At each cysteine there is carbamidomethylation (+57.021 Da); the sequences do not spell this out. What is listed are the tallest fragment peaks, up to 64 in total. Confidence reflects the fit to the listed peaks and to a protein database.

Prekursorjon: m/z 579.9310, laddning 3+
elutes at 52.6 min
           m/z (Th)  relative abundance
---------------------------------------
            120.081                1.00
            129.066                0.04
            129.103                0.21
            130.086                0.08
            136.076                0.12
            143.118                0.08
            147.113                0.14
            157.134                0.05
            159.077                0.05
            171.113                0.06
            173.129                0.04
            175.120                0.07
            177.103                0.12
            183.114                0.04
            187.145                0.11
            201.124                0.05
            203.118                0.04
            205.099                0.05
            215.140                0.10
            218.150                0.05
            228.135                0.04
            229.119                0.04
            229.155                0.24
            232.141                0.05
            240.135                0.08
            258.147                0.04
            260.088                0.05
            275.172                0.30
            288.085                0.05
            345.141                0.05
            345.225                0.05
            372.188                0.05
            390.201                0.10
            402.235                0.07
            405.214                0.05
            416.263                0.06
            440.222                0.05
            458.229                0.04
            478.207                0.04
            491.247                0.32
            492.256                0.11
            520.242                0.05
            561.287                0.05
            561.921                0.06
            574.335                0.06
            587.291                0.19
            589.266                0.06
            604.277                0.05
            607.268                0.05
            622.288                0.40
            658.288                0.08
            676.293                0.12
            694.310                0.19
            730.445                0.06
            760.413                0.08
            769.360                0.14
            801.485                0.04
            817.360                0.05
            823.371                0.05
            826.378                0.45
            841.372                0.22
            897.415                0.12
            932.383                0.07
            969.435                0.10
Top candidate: KEFDSSFAGFMTDGAK, probability 0.99
Modifications: none | Theoretical neutral mass: 1736.7716 Da | Mass error: -0.2 ppm | Matched intensity: 68% | Bonds covered: 14 of 15 | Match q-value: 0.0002 | Neutral mass: 1736.771 Da
Fragment assignments: 120.081 -> imm F | 129.066 -> int AG | 129.103 -> y(1)-H2O | 130.086 -> y(1)-NH3 | 147.113 -> y(1) | 177.103 -> int GF-CO | 201.124 -> y(2)-NH3 | 205.099 -> int GF | 218.150 -> y(2) | 240.135 -> b(2)-H2O | 258.147 -> b(2) | 275.172 -> y(3) | 345.141 -> int TDGA | 372.188 -> y(4)-H2O | 390.201 -> y(4) | 405.214 -> b(3) | 491.247 -> y(5) | 520.242 -> b(4) | 589.266 -> b(5)-H2O | 604.277 -> y(6)-H2O | 607.268 -> b(5) | 622.288 -> y(6) | 658.288 -> y(13)-H2O++ | 676.293 -> b(6)-H2O | 694.310 -> b(6) | 769.360 -> y(7) | 823.371 -> b(7)-H2O | 826.378 -> y(8) | 841.372 -> b(7) | 897.415 -> y(9) | 969.435 -> b(9)

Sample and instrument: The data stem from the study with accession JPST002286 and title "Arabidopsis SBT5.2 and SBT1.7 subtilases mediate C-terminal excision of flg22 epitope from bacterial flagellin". Digested with trypsin. Fragmentation by HCD; spectra measured on Q Exactive.